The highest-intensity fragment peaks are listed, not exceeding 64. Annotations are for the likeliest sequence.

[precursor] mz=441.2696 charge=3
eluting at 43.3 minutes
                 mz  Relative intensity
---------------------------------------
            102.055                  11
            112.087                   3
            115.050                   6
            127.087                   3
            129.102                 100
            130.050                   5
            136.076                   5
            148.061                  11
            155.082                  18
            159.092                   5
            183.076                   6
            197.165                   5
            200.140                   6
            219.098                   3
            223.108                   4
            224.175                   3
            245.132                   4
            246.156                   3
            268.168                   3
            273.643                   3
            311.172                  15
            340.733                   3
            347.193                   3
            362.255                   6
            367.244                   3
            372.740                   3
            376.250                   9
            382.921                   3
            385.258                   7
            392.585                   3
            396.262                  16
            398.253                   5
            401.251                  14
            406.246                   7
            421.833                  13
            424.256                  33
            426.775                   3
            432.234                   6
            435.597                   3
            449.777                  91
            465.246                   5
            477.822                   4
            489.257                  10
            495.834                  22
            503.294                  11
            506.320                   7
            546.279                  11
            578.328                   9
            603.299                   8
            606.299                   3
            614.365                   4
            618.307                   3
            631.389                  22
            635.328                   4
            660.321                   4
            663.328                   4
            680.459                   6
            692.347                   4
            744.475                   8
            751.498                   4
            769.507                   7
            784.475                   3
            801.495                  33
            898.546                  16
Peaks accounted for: 148.061 -> y1, 219.098 -> y2, 347.193 -> y3, 503.294 -> y4, 631.389 -> y5, 744.475 -> y6, 372.740 -> y6 2+, 801.495 -> y7, 401.251 -> y7 2+, 898.546 -> y8, 449.777 -> y8 2+, 506.320 -> y9 2+, 183.076 -> b2, 311.172 -> b3, 424.256 -> b4, 578.328 -> b6, 130.050 -> y1-H2O, 614.365 -> y5-NH3, 784.475 -> y7-NH3, 406.246 -> b4-H2O, 155.082 -> a2, 396.262 -> a4, 435.597 -> precursor-NH3 3+, 200.140 -> int. AK, 268.168 -> int. IPG, 680.459 -> int. PGLKRK, 102.055 -> immonium E, 112.087 -> immonium R-NH3
Proposed peptide: (-17.03)-QAKIPGLKRKAE
How sure: very strong
Formula: C59H104N18O16 | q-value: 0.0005 | Protein's organism: Homo sapiens | Neutral mass: 1320.787 Da | Order taken from the database: Q1-A2

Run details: The analysed material came from Homo sapiens. Experimental condition: material: peripheral blood mononuclear cells; clinical group: acute myeloid leukemia; extract: HLA-bound peptides (immunoprecipitation). Digestion: none; peptides measured without protease treatment. Fragmentation type: HCD.